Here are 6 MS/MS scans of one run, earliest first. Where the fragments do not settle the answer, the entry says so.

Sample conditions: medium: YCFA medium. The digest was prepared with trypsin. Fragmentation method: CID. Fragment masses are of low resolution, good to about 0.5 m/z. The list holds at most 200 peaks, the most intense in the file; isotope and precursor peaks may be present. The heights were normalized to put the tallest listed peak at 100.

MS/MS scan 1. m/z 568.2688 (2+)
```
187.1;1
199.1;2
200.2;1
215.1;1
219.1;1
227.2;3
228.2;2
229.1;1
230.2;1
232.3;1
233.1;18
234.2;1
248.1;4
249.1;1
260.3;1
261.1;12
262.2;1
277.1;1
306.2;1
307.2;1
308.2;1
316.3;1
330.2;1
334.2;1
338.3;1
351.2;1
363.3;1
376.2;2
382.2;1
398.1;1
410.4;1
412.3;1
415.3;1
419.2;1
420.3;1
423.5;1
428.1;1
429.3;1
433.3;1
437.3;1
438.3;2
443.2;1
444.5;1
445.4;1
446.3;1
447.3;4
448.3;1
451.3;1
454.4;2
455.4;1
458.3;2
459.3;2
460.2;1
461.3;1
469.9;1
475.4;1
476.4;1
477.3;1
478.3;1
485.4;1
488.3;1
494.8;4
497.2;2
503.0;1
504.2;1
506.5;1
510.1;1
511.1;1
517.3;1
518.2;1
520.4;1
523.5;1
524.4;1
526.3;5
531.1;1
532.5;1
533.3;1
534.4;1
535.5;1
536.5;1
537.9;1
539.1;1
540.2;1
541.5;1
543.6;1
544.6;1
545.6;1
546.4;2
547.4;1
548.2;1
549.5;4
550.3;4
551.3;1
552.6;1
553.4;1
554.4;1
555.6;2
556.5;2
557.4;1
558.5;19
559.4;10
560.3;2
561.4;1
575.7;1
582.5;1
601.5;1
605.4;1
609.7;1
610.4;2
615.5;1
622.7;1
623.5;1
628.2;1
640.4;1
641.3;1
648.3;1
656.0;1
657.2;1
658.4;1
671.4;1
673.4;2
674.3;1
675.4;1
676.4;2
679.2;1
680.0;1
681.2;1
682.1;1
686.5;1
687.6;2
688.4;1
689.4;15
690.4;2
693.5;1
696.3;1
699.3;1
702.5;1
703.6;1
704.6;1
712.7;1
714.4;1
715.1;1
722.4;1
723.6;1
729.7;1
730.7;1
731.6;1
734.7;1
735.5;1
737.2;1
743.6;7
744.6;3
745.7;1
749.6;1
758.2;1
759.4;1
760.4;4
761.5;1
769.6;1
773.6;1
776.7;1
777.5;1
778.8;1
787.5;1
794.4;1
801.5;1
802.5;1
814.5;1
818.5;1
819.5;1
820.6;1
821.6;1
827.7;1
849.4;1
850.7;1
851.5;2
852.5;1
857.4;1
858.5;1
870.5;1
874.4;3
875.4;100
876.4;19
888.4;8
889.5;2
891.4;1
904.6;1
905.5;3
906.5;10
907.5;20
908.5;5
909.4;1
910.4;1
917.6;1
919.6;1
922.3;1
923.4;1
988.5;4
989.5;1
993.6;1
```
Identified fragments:
248.1,y2
526.3,y4
689.4,y5
760.4,y6
875.4,y7
988.5,y8
494.8,y8^2+
261.1,b2
447.3,b4
888.4,b7
233.1,a2
448.3,b4 iso1
690.4,y5 iso1
761.5,y6 iso1
876.4,y7 iso1
889.5,b7 iso1
989.5,y8 iso1
Top candidate: FLN(deam)AYYDTK
Confidence: near certain, 99%
Molecular formula: C54H74N10O17
Calculated mass: 1134.5233 Da
Matched intensity: 47%
Protein's organism: Butyrivibrio fibrisolvens
Precursor neutral mass: 1134.523 Da

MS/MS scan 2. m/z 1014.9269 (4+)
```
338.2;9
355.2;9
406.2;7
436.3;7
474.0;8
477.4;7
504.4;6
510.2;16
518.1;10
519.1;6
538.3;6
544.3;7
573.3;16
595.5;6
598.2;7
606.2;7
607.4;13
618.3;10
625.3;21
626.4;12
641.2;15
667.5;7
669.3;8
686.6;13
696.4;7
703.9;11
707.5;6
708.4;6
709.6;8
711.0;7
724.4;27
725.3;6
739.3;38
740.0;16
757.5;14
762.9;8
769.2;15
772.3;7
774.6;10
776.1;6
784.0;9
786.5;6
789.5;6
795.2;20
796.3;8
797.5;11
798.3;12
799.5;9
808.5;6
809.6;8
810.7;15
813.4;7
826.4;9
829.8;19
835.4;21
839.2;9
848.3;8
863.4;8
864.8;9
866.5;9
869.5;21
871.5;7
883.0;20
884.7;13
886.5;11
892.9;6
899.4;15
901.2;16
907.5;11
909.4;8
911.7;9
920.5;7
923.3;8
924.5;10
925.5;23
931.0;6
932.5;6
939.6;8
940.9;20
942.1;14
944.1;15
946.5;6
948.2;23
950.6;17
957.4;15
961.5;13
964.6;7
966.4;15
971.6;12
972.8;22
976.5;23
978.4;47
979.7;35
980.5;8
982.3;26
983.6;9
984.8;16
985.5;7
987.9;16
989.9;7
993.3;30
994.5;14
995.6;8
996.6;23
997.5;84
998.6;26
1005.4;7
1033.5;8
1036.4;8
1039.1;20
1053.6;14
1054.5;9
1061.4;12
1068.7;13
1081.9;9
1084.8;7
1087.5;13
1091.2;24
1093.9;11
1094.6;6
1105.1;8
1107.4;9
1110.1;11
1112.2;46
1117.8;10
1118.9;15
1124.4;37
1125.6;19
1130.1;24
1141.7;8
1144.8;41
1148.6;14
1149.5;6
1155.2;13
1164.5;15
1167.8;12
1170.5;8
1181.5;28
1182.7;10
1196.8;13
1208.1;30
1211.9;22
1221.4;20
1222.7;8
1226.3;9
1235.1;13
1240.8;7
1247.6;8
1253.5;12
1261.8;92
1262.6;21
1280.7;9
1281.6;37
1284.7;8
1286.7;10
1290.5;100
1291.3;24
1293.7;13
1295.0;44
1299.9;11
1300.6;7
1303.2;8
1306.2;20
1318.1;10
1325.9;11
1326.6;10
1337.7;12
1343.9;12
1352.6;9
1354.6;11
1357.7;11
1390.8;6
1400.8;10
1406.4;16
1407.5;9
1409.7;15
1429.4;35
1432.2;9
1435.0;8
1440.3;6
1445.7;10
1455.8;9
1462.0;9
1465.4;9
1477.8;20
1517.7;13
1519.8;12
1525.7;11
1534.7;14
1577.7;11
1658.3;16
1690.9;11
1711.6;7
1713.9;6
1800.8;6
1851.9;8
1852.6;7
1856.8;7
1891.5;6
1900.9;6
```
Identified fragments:
338.2,y2
625.3,y5
724.4,y6
1281.6,y11
1352.6,y12
1409.7,y13
1711.6,y16
984.8,y20^2+
1261.8,y26^2+
1290.5,y27^2+
1325.9,y28^2+
538.3,b4
669.3,b5
925.5,b7
1124.4,b9
1181.5,b10
1534.7,b14
1900.9,b18
436.3,y3-17
1429.4,y30-18^2+
406.2,b3-18
1517.7,b14-17
510.2,y4 or a4
1053.6,y9 or b8
725.3,y6 iso1
1125.6,b9 iso1
1182.7,b10 iso1
Top candidate: MYENMQQQAGPQAGPGPDMGGAGASSQGANNDDVVDGDYR as its M+1 isotope
Confidence: very likely, 85%
Molecular formula: C163H247N51O65S3
Calculated mass: 4054.6752 Da
Matched intensity: 21%
Protein's organism: Butyrivibrio fibrisolvens
Precursor neutral mass: 4055.678 Da (M+1 peak)

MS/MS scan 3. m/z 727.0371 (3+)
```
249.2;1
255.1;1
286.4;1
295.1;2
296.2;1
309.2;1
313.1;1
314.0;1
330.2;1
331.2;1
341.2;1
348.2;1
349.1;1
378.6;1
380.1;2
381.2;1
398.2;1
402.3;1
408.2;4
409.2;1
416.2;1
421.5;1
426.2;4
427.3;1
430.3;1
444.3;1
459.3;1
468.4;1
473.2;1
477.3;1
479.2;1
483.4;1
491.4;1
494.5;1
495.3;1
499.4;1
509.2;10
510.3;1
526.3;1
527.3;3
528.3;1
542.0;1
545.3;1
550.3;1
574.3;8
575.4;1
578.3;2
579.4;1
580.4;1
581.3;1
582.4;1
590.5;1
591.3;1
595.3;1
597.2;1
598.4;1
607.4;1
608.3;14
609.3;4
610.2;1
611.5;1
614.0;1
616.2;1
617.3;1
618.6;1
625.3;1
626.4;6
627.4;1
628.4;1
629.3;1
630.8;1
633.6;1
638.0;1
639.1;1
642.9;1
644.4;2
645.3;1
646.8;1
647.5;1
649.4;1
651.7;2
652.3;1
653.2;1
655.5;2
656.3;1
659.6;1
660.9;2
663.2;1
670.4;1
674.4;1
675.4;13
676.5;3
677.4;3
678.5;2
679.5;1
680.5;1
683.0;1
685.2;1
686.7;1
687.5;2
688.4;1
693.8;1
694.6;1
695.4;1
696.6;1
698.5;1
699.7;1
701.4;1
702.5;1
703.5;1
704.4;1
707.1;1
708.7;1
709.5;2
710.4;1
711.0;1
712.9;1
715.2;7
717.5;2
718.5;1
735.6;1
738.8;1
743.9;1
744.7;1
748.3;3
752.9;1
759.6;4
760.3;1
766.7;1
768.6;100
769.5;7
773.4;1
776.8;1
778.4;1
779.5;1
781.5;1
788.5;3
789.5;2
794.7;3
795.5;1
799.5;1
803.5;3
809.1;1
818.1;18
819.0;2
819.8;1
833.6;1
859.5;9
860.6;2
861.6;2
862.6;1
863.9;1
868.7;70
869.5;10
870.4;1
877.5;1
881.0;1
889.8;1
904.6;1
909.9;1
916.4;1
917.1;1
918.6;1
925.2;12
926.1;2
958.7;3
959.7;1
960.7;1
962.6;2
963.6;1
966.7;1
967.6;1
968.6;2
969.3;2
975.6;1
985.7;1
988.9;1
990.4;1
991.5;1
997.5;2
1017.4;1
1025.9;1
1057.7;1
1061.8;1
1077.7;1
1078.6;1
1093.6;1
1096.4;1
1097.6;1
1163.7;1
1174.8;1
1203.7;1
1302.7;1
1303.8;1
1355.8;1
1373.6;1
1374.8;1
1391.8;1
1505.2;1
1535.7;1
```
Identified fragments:
574.3,y6
675.4,y7
788.5,y8
859.5,y9
958.7,y10
655.5,y13^2+
768.6,y15^2+
818.1,y16^2+
868.7,y17^2+
925.2,y18^2+
968.6,y19^2+
644.4,b7
803.5,b16^2+
759.6,y15-18^2+
426.2,b5-18
527.3,b6-18
626.4,b7-18
687.5,b14-18^2+
794.7,b16-18^2+
427.3,b5-18 iso1
528.3,b6-18 iso1
575.4,y6 iso1
627.4,b7-18 iso1
645.3,b7 iso1
676.5,y7 iso1
860.6,y9 iso1
959.7,y10 iso1
Top candidate: EGGSITVPEDHVVAITN(deam)GGGIR
Confidence: very likely, 95%
Molecular formula: C92H151N27O34
Calculated mass: 2178.0917 Da
Matched intensity: 61%
Protein's organism: Butyrivibrio fibrisolvens
Precursor neutral mass: 2178.089 Da

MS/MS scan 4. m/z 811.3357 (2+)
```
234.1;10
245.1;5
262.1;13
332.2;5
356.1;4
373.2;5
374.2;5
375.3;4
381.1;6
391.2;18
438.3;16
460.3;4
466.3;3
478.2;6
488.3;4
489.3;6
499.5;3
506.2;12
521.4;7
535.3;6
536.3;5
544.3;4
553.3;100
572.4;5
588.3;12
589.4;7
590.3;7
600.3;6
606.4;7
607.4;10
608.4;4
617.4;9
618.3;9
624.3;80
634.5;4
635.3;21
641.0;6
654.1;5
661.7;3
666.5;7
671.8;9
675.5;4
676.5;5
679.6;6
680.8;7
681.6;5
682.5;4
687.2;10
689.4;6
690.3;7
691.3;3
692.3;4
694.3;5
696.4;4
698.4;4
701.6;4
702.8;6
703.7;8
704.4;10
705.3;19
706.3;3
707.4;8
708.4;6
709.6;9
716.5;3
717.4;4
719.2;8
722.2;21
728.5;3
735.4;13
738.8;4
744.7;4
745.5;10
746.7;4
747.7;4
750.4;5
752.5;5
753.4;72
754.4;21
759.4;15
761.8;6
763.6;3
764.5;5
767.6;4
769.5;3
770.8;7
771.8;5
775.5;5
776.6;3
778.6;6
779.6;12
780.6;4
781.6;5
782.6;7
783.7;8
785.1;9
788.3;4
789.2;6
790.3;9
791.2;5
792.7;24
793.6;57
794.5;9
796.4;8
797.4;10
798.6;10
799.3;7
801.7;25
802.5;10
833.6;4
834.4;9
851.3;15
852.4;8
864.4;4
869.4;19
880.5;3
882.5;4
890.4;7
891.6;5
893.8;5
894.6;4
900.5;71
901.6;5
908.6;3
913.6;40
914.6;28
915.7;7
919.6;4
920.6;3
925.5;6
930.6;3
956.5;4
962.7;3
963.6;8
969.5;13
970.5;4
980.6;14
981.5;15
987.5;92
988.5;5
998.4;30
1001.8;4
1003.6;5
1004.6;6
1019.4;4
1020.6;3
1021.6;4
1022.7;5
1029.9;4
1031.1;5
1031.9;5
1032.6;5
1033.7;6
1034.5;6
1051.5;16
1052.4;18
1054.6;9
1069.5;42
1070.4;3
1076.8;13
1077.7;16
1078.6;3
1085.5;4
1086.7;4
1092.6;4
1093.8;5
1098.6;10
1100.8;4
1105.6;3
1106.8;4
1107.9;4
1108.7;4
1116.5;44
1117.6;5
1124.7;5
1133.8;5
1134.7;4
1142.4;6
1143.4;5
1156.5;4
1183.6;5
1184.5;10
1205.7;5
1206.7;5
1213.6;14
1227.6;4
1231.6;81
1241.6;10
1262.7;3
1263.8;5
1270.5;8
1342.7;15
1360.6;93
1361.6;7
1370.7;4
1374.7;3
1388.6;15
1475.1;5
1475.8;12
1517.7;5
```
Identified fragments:
438.3,y4
553.3,y5
624.3,y6
753.4,y7
900.5,y8
987.5,y9
1116.5,y10
1231.6,y11
1360.6,y12
262.1,b2
391.2,b3
506.2,b4
635.3,b5
722.2,b6
869.4,b7
998.4,b8
1069.5,b9
1184.5,b10
1241.6,b11
1388.6,b12
535.3,y5-18
735.4,y7-18
882.5,y8-18
969.5,y9-18
245.1,b2-17
373.2,b3-18
374.2,b3-17
488.3,b4-18
489.3,b4-17
617.4,b5-18
705.3,b6-17
851.3,b7-18
981.5,b8-17
1051.5,b9-18
1052.4,b9-17
694.3,a6
234.1,a2 or y2
706.3,b6-17 iso1
901.6,y8 iso1
988.5,y9 iso1
1070.4,b9 iso1
1117.6,y10 iso1
1361.6,y12 iso1
Top candidate: NFEDESFEAN(deam)GFSK
Confidence: near certain, 99%
Molecular formula: C71H96N16O28
Calculated mass: 1620.6580 Da
Matched intensity: 49%
Protein's organism: Butyrivibrio fibrisolvens
Precursor neutral mass: 1620.657 Da

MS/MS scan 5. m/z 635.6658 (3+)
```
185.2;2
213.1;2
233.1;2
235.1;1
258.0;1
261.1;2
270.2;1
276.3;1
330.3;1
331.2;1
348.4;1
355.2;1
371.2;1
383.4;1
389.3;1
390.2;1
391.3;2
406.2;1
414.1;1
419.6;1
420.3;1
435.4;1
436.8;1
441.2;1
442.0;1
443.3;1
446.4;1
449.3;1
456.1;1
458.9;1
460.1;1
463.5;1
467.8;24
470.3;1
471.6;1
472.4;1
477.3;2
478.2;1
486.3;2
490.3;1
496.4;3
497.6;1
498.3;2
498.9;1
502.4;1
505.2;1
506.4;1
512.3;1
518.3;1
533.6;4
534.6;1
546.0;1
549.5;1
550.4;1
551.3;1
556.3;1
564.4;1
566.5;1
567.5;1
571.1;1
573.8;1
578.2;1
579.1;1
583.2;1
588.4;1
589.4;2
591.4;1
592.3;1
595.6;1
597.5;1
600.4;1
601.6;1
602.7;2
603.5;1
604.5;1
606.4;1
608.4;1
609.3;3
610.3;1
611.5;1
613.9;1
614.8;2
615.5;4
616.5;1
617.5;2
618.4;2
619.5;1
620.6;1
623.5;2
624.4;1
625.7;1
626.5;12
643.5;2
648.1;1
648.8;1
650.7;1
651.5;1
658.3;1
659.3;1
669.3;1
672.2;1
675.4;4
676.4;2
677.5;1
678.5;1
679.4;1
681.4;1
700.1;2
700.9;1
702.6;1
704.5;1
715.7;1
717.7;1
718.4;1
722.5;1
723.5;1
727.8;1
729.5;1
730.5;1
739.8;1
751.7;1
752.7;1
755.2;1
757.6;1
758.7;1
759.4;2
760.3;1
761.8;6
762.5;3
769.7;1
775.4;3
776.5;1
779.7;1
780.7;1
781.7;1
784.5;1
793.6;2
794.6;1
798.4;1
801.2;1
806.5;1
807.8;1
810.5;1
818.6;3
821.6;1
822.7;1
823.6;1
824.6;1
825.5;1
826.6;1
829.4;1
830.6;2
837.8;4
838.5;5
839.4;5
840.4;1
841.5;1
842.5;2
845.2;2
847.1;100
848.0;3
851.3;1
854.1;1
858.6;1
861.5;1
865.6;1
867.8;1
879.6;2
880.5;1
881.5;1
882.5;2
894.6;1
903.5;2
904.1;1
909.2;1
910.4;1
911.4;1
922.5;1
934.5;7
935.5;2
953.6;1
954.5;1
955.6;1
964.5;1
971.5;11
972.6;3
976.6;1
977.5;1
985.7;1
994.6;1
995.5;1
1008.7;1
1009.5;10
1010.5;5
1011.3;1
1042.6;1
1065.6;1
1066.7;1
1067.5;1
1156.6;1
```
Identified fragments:
934.5,y8
467.8,y8^2+
761.8,y13^2+
818.6,y14^2+
847.1,y15^2+
903.5,y16^2+
213.1,b2
626.5,b6
971.5,b9
935.5,y8 iso1
972.6,b9 iso1
Top candidate: VIGLDKESEPDIYN(deam)AIK
Confidence: very likely, 90%
Molecular formula: C85H137N19O30
Calculated mass: 1903.9779 Da
Matched intensity: 45%
Precursor neutral mass: 1903.976 Da

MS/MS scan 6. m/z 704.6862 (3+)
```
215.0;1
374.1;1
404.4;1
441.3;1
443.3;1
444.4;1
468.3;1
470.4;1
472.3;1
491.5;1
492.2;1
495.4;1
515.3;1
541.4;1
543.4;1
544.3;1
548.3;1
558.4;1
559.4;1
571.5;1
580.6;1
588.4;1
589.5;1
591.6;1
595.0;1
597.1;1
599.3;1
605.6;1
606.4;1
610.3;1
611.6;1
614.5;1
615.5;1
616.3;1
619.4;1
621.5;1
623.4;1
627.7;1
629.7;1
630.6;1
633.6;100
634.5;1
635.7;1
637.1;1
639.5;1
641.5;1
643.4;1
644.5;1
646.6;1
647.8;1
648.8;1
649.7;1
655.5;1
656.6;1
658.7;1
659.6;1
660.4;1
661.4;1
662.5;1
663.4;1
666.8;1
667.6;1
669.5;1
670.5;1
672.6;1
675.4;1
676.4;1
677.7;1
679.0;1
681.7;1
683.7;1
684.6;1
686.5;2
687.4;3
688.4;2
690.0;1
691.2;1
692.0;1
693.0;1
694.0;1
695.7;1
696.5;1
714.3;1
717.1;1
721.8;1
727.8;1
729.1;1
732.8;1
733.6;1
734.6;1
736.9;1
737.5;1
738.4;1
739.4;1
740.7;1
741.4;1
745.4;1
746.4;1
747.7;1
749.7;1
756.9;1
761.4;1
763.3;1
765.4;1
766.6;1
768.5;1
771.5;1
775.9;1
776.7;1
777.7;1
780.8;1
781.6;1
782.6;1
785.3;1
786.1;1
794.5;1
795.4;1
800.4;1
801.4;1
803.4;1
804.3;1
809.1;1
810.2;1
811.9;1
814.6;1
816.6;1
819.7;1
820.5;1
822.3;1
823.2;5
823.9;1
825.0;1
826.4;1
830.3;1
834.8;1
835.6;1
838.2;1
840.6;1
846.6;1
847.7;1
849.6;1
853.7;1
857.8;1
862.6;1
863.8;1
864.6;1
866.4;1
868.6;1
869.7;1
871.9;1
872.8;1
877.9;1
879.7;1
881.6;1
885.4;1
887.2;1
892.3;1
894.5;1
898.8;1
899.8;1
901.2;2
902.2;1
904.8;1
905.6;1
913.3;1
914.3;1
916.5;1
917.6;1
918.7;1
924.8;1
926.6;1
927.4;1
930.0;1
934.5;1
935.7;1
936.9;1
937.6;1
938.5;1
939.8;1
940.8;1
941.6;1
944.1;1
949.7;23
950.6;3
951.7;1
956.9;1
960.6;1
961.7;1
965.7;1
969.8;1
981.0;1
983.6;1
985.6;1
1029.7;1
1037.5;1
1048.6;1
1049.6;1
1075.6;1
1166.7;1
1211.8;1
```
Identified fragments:
823.2,y15^2+
949.7,y18^2+
633.6,y18^3+
Top candidate: DVPGVGDEALKDLDEN(deam)GVIR
Confidence: likely, 80%
Precursor neutral mass: 2111.037 Da